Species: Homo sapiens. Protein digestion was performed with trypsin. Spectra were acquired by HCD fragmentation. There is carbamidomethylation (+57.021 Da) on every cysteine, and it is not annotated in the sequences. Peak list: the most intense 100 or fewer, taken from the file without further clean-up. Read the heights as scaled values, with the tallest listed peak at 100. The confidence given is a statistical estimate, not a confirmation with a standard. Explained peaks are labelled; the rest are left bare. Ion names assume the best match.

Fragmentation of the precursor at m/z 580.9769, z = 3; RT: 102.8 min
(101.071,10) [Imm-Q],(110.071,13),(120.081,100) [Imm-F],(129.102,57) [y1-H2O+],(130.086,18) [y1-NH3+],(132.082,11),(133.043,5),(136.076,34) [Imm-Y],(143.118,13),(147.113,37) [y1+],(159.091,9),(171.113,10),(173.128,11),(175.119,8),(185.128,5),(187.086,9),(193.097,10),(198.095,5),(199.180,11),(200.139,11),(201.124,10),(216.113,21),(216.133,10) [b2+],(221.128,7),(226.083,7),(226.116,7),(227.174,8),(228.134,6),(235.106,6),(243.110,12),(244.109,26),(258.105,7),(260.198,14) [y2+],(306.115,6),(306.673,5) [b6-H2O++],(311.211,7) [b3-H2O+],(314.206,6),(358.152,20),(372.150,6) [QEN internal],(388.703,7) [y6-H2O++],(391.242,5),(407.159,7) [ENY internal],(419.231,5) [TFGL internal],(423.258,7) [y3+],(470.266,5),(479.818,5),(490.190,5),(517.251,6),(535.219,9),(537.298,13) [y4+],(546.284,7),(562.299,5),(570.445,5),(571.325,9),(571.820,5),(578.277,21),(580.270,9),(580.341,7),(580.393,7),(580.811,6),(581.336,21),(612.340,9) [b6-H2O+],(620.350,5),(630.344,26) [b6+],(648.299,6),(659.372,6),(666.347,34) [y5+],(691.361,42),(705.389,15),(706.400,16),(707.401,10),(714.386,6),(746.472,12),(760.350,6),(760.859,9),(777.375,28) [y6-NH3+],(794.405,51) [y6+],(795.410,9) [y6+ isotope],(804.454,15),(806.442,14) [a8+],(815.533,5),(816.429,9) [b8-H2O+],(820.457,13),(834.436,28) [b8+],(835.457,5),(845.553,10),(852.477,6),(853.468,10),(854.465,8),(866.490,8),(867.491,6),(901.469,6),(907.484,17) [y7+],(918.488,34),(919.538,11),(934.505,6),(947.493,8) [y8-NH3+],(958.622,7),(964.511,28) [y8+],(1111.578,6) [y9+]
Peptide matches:
- SKIAETFGLQENYIK: 99%
Modifications: none
Formula: C79H125N19O25
Calculated mass: 1739.9094 Da
Cleavages seen: 10 of 14
Protein's organism: Homo sapiens
Precursor neutral mass: 1739.909 Da
Stretches of unproven order: S1-K2, I3-T6